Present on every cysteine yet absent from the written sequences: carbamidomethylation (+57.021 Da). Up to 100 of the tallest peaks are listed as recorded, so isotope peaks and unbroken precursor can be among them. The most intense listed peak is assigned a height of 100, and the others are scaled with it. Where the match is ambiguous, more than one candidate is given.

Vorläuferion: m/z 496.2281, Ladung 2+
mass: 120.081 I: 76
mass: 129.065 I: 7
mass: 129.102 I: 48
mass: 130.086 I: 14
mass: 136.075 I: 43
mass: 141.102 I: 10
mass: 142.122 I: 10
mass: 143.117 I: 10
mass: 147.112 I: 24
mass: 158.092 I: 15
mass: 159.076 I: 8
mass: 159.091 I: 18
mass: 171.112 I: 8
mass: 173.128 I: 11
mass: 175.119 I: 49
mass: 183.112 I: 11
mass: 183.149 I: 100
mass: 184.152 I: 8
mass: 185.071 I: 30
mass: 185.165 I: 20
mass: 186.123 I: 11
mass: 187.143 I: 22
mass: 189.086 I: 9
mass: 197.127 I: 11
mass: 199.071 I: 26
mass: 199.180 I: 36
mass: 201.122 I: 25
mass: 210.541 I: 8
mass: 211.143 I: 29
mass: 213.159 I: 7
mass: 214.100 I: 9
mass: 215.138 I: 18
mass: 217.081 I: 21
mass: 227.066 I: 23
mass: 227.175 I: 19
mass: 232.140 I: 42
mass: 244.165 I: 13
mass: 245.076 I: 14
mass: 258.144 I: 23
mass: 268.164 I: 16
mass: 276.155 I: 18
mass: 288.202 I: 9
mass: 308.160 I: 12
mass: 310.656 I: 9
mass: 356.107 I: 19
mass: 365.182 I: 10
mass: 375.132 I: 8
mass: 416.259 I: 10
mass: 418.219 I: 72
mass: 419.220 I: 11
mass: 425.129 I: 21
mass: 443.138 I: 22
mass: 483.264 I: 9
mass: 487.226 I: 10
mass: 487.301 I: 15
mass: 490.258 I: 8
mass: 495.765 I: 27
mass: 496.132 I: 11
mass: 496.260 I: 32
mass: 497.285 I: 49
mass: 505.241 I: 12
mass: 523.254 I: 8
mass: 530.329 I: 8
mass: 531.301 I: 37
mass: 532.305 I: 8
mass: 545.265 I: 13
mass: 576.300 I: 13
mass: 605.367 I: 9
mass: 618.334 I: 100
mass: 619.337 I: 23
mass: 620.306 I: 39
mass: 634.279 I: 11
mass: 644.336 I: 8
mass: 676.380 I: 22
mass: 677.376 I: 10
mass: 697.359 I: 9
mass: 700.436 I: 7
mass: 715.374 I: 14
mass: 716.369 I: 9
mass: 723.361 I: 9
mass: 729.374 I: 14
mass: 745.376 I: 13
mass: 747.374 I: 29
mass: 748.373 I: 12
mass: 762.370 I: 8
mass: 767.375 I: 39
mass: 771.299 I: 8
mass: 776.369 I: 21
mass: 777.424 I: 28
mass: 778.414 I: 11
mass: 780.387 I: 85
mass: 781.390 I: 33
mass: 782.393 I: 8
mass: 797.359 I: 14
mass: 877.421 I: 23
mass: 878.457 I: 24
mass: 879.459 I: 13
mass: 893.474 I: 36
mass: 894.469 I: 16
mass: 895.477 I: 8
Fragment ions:
| m/z | ion |
|---|---|
| 618.334 | y5 |
| 418.219 | y3 |
| 175.119 | y1 |
| 232.140 | y2 |
| 531.301 | y4 |
| 747.374 | y6 |
| 619.337 | y5 iso1 |
| 227.066 | b2-H2O |
| 443.138 | b4-H2O |
| 217.081 | a2 |
| 356.107 | b3-H2O |
| 159.091 | Imm-W |
| 158.092 | y1-NH3 |
| 245.076 | b2 |
| 748.373 | y6 iso1 |
| 419.220 | y3 iso1 |
| 487.226 | prec-H2O 2+ |
| 532.305 | y4 iso1 |
Putative peptide: ES(+27.99)ESLWGR
Certainty: 65%
Runners-up: (+27.99)-ESESLWGR (prob. 25%)
Positional isomers that this scan does not fully resolve.
Protein: Photosystem II protein D1 (psbA, P83755)
Residues: 9-16
Organism: Arabidopsis thaliana

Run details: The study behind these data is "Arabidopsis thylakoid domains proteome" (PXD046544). Sample from Arabidopsis thaliana. Protease used: trypsin. Acquisition: HCD on Q Exactive.